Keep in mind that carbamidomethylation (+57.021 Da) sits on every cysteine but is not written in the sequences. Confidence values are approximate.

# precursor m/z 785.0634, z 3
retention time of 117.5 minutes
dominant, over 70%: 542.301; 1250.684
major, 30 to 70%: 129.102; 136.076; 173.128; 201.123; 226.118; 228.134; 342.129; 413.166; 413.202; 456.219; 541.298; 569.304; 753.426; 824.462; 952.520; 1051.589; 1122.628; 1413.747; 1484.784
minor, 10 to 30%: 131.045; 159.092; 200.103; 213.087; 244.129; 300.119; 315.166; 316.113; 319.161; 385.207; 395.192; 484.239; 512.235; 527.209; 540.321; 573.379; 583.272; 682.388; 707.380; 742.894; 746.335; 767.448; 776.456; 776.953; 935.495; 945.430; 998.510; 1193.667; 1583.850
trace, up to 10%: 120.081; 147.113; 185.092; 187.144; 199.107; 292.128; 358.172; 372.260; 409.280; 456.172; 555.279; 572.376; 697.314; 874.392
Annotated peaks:
| m/z | ion |
|---|---|
| 147.113 | y(1) |
| 319.161 | y(3) |
| 456.219 | y(4) |
| 569.304 | y(5) |
| 682.388 | y(6) |
| 753.426 | y(7) |
| 824.462 | y(8) |
| 952.520 | y(9) |
| 1051.589 | y(10) |
| 1122.628 | y(11) |
| 1193.667 | y(12) |
| 1250.684 | y(13) |
| 1413.747 | y(14) |
| 707.380 | y(14)++ |
| 1484.784 | y(15) |
| 742.894 | y(15)++ |
| 1583.850 | y(16) |
| 998.510 | y(20)++ |
| 131.045 | b(1) |
| 244.129 | b(2) |
| 358.172 | b(3) |
| 129.102 | y(1)-H2O |
| 935.495 | y(9)-NH3 |
| 226.118 | b(2)-H2O |
| 185.092 | int(PD-CO) |
| 200.103 | int(QA) |
| 213.087 | int(PD) |
| 228.134 | int(IN) |
| 292.128 | int(AYG) |
| 316.113 | int(DEA) |
| 342.129 | int(PDE) |
| 413.166 | int(PDEA) |
| 456.172 | int(NPDE) |
| 512.235 | int(PDEAV) |
| 583.272 | int(PDEAVA) |
| 136.076 | Y immonium |
Assignment: [Carbamyl]-SINPDEAVAYGAAVQAAILHGDK (prob. 0.85)
Monoisotopic mass: 2352.1710 Da | Bond coverage: 18 of 22 | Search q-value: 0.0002 | Residues whose order the peaks leave open: P4-A7, G21-D22

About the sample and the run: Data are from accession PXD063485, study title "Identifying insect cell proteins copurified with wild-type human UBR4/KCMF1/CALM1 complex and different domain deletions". The material is from Trichoplusia ni. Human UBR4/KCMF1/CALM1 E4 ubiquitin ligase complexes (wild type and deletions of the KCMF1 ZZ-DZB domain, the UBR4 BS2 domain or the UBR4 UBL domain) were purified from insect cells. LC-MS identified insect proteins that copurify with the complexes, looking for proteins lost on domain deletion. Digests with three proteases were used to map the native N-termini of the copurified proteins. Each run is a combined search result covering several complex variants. Conditions of this sample: strain: High Five cells; material: purified recombinant human UBR4/KCMF1/CALM1 complex with copurified insect proteins; extract: HisTrap affinity and size-exclusion purification. The digest was prepared with trypsin. The fragmentation method was HCD, and the measurements were made on Orbitrap Exploris 480.